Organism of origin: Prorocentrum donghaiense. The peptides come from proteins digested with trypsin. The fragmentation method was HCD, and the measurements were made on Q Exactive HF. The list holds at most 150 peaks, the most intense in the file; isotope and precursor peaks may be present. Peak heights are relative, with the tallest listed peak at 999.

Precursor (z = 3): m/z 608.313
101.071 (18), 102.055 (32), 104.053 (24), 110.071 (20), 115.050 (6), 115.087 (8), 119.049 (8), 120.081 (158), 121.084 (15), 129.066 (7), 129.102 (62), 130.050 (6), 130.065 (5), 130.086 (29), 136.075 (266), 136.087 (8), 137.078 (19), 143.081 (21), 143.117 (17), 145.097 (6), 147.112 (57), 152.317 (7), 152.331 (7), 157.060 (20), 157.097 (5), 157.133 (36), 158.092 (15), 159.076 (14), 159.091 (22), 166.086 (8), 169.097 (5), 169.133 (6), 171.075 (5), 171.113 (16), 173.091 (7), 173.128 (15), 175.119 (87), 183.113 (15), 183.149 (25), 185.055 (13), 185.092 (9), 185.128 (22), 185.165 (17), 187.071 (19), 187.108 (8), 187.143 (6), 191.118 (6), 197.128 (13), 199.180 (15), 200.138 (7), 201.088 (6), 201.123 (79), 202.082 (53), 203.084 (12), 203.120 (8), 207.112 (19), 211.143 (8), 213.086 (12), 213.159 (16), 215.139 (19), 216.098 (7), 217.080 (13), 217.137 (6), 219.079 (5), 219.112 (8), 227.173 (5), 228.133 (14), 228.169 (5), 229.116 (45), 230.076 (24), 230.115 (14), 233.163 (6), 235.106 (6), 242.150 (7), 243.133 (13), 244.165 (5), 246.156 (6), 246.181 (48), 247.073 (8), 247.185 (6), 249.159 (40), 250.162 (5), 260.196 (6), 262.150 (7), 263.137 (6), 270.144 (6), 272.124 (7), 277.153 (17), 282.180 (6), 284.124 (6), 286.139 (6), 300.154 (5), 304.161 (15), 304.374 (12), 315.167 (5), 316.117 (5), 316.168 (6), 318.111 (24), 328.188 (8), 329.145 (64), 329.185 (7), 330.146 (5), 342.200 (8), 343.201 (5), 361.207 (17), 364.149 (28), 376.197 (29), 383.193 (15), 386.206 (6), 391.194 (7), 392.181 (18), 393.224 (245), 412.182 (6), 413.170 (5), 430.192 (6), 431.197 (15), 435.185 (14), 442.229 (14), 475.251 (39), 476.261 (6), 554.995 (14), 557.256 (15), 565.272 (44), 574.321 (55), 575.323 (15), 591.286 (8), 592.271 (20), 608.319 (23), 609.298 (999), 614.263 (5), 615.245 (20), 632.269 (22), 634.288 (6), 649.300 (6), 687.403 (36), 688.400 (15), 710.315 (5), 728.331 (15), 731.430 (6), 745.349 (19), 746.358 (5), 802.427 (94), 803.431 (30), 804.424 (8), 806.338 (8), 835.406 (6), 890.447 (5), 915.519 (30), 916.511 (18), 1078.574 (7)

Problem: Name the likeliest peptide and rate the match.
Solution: SNLDMALYIDIVNDVK [0.98]

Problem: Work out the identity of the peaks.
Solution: 147.112 y1, 246.181 y2, 361.207 y3, 475.251 y4, 574.321 y5, 687.403 y6, 802.427 y7, 915.519 y8, 1078.574 y9, 202.082 b2, 315.167 b3, 430.192 b4, 632.269 b6, 745.349 b7, 129.102 y1-18, 130.086 y1-17, 228.169 y2-18, 185.055 b2-17, 412.182 b4-18, 413.170 b4-17, 614.263 b6-18, 615.245 b6-17, 728.331 b7-17, 316.168 internal MAL, 318.111 internal DMA, 328.188 internal DIV, 329.145 internal VND, 342.200 internal IDI, 392.181 internal YID, 431.197 internal LDMA, 442.229 internal DIVN, 104.053 M immonium, 136.075 Y immonium, 137.078 Y immonium iso1, 203.084 b2 iso1, 247.185 y2 iso1, 330.146 internal VND iso1, 575.323 y5 iso1, 688.400 y6 iso1, 746.358 b7 iso1, 803.431 y7 iso1

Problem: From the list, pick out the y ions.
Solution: y1, y2, y3, y4, y5, y6, y7, y8 and y9.

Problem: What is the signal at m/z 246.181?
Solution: The signal at m/z 246.181 is annotated y2: the last 2 residues (VK), charge 1+.

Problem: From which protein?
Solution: Phosphoribulokinase (PCOR1329_LOCUS57374, A0ABN9VHB7, Prorocentrum cordatum), residues 284 to 299.